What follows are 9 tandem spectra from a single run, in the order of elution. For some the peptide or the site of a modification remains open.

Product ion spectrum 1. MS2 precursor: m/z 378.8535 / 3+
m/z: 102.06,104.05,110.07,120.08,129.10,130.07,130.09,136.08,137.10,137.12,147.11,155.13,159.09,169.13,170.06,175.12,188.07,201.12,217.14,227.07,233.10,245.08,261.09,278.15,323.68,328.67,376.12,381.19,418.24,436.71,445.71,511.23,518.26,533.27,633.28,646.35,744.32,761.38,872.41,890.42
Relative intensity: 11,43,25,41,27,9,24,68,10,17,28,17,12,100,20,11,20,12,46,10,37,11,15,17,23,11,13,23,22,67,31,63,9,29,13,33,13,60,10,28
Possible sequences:
1. LMEDLDRN[+0.9840]K, probability 0.99
Calculated monoisotopic mass: 1133.5387 Da; Mass error: -0.0 ppm; Bond coverage: 7 of 8; From protein: Protein S100-A6 (S100A6, P06703)
Peaks accounted for:
102.06	Imm-E
104.05	Imm-M
129.10	y1-H2O
130.09	y1-NH3
147.11	y1
217.14	a2
227.07	internal ED-H2O
233.10	internal ME-CO
245.08	internal ED
261.09	internal ME
323.68	y5 2+
376.12	internal MED
381.19	y6 2+
418.24	y3
436.71	y7-H2O 2+
445.71	y7 2+
511.23	y8 2+
533.27	y4
646.35	y5
761.38	y6
872.41	y7-H2O
890.42	y7

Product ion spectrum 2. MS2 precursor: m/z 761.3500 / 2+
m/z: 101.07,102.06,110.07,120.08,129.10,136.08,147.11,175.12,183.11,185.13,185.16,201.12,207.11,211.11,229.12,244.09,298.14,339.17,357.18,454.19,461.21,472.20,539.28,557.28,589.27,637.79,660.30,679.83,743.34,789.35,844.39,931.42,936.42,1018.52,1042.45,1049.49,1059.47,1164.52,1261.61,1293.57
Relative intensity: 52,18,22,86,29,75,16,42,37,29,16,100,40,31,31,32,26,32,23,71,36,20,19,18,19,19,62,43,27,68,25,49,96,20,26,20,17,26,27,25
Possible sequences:
1. EVQDLFEAQGNDR via the M+1 peak, probability 0.90
Calculated monoisotopic mass: 1519.6903 Da; Bond coverage: 9 of 12; From protein: Protein unc-45 homolog A (UNC45A, Q9H3U1)
Peaks accounted for:
101.07	Imm-Q
102.06	a1
120.08	Imm-F
175.12	y1
201.12	a2
211.11	b2-H2O
229.12	b2
244.09	internal QD
339.17	b3-H2O
357.18	b3
454.19	b4-H2O
461.21	y4
472.20	b4
589.27	y5
637.79	y11-H2O 2+
660.30	y6
789.35	y7
936.42	y8
1049.49	y9
1164.52	y10

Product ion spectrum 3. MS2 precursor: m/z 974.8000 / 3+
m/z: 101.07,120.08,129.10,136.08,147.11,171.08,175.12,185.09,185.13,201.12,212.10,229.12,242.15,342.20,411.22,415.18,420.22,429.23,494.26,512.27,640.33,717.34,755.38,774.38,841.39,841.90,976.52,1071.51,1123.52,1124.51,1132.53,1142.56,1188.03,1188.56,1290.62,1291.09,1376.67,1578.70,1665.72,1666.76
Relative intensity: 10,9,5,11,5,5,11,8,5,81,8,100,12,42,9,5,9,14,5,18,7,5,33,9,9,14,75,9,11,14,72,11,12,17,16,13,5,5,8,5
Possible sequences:
1. DLLSTQPSETLASSDSFASTQPTHSWK via the M+1 peak, probability 0.90
Calculated monoisotopic mass: 2920.3727 Da; Bond coverage: 12 of 26; From protein: Survival of motor neuron-related-splicing factor 30 (SMNDC1, O75940)
Peaks accounted for:
101.07	Imm-Q
120.08	Imm-F
129.10	y1-H2O
147.11	y1
185.09	internal PS
185.13	internal LA
201.12	a2
229.12	b2
342.20	b3
411.22	b4-H2O
415.18	internal PSET
420.22	y3
429.23	b4
512.27	b5-H2O
640.33	b6-H2O
755.38	b7
1071.51	y9
1123.52	y21-H2O 2+
1132.53	y21 2+
1142.56	y10
1188.03	y22-NH3 2+
1290.62	y24 2+
1376.67	y12
1578.70	y14
1665.72	y15

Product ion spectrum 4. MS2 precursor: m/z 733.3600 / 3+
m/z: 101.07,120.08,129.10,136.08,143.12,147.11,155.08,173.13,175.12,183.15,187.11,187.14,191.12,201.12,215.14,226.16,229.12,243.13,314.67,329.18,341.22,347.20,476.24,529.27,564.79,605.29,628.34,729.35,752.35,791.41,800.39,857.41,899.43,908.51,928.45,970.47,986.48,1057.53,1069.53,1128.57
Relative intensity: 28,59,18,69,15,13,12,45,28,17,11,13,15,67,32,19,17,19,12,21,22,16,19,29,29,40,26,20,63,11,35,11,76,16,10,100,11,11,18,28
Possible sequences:
1. TVQPKPDYGAAVAFFEETAR via the M+1 peak, probability 0.90
Calculated monoisotopic mass: 2196.0851 Da; Bond coverage: 12 of 19; From protein: Aminoacylase-1 (ACY1, Q03154)
Peaks accounted for:
101.07	Imm-Q
120.08	Imm-F
136.08	Imm-Y
173.13	a2
175.12	y1
201.12	b2
226.16	internal PK
329.18	b3
347.20	y3
476.24	y4
529.27	b10 2+
564.79	b11 2+
605.29	y5
752.35	y6
899.43	y7
970.47	y8
986.48	b9
1057.53	b10
1069.53	y9
1128.57	b11

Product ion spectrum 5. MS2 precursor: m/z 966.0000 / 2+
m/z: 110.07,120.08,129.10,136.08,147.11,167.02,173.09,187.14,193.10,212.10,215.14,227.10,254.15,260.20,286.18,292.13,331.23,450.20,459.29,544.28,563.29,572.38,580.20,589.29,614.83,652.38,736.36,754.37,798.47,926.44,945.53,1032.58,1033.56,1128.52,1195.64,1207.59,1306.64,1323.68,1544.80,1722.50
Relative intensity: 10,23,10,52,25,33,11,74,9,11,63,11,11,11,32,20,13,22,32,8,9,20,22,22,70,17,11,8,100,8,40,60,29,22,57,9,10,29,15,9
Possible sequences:
1. TLATGYQYSFPELGAALK via the M+1 peak, probability 0.90
Calculated monoisotopic mass: 1928.9884 Da; Bond coverage: 12 of 17; From protein: Epimerase family protein SDR39U1 (SDR39U1, Q9NRG7)
Peaks accounted for:
120.08	Imm-F
129.10	y1-H2O
136.08	Imm-Y
147.11	y1
173.09	internal AT
187.14	a2
215.14	b2
227.10	internal PE
260.20	y2
286.18	b3
292.13	internal YQ
331.23	y3
450.20	internal TGYQ
459.29	y5
572.38	y6
589.29	b6-H2O
798.47	y8
945.53	y9
1032.58	y10
1195.64	y11
1323.68	y12

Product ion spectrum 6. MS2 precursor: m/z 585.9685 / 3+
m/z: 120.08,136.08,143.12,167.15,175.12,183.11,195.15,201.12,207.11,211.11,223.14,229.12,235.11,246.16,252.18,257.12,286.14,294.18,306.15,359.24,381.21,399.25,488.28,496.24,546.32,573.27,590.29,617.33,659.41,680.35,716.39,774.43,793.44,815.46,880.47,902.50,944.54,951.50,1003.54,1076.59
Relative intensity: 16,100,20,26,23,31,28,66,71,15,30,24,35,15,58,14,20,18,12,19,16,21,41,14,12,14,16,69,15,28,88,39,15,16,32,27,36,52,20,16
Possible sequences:
1. AYAANVYTSVVEELAR, probability 0.99
Calculated monoisotopic mass: 1754.8839 Da; Mass error: -0.1 ppm; Bond coverage: 12 of 15; From protein: Epididymis-specific alpha-mannosidase (MAN2B2, Q9Y2E5)
Peaks accounted for:
136.08	Imm-Y
175.12	y1
201.12	internal VE-CO
207.11	a2
211.11	internal VE-H2O
229.12	internal VE
235.11	b2
246.16	y2
257.12	internal AAN
306.15	b3
359.24	y3
488.28	y4
573.27	b6-NH3
590.29	b6
617.33	y5
716.39	y6
815.46	y7
902.50	y8
1003.54	y9

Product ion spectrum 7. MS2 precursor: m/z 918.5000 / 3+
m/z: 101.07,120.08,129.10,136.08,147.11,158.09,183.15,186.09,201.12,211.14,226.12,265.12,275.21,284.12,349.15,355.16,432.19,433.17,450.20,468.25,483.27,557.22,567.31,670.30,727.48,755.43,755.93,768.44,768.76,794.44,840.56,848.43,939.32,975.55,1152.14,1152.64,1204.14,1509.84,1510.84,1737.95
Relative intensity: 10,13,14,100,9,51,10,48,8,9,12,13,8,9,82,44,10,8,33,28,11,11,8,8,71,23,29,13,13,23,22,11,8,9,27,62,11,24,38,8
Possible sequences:
1. NAYTPQEIVGGIPDSEQLLPELLKK via the M+1 peak, probability 0.55
2. NAYTPQEIVGGIPDSEQ[+0.9840]LLPELLKK, probability 0.35
The extra dalton could be deamidation or an isotope peak.
From protein: N-acetylgalactosamine-6-sulfatase (GALNS, P34059)
Peaks accounted for under the best match:
101.07	Imm-Q
129.10	y1-H2O
136.08	Imm-Y
147.11	y1
158.09	a2
183.15	internal IP-CO
186.09	b2
211.14	internal IP
226.12	internal PQ
265.12	internal YT
275.21	y2
349.15	b3
355.16	internal PQE
432.19	b4-H2O
433.17	b4-NH3
450.20	b4
468.25	internal PQEI
557.22	internal PDSEQ
567.31	internal PQEIV
670.30	internal PDSEQL
727.48	y6
755.43	y13 2+
755.93	y13 2+ M+1
840.56	y7
1152.14	y21 2+
1152.64	y21 2+ M+1
1509.84	y13
1510.84	y13 M+1

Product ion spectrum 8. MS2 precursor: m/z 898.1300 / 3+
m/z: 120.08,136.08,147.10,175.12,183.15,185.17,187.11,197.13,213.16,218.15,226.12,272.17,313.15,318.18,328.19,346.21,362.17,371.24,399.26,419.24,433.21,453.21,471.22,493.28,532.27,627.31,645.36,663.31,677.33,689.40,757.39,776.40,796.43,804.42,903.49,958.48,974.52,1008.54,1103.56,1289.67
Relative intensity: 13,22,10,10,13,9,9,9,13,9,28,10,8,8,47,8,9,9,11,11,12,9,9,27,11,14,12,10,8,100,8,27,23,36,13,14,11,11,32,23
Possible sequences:
1. VIDVFAMPQSGTGVSVEAVDPVFQAK via the M+1 peak, probability 0.90
Calculated monoisotopic mass: 2690.3626 Da; Bond coverage: 13 of 25; From protein: 26S proteasome non-ATPase regulatory subunit 14 (PSMD14, O00487)
Peaks accounted for:
120.08	Imm-F
185.17	a2
187.11	internal VS
197.13	internal PV
213.16	b2
218.15	y2
226.12	internal PQ
313.15	internal PQS
318.18	internal VFA
328.19	b3
346.21	y3
362.17	internal DVF
433.21	internal DVFA
471.22	internal PQSGT
493.28	y4
645.36	b6
689.40	y6
776.40	b7
804.42	y7
903.49	y8
958.48	y19 2+
974.52	y9
1103.56	y10
1289.67	y12

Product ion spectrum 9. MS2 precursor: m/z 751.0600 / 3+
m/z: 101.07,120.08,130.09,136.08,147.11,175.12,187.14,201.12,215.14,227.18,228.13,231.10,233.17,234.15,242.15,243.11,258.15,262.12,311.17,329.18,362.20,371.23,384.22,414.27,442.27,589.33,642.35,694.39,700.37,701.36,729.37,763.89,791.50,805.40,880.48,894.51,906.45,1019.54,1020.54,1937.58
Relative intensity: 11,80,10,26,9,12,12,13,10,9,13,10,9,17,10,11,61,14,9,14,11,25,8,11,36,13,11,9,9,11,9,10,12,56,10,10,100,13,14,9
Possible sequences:
1. SGILAAESIFNQLTSENLQSK via the M+1 peak, probability 0.90
Calculated monoisotopic mass: 2249.1539 Da; Bond coverage: 11 of 20; From protein: Electron transfer flavoprotein-ubiquinone oxidoreductase, mitochondrial (ETFDH, Q16134)
Peaks accounted for:
101.07	Imm-Q
120.08	Imm-F
130.09	y1-NH3
147.11	y1
187.14	internal LT-CO
201.12	internal SI
215.14	internal LT
227.18	internal IL
228.13	internal NL
234.15	y2
242.15	internal QL
243.11	internal NQ
258.15	b3
262.12	internal FN
311.17	internal LQS-H2O
329.18	internal LQS
362.20	y3
371.23	b4
414.27	a5
442.27	b5
589.33	y5
642.35	b7
700.37	y6-H2O
805.40	y7
906.45	y8
1019.54	y9
1020.54	y9 M+1

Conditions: The origin of the sample is Homo sapiens. Recorded for this sample: material: prostate tissue, formalin-fixed paraffin-embedded; method: Super-SILAC spike-in standard, SAX fractionation, Q Exactive; extract: whole cell protein extract, FASP digest. enzyme=trypsin. The peptide ions were fragmented by HCD.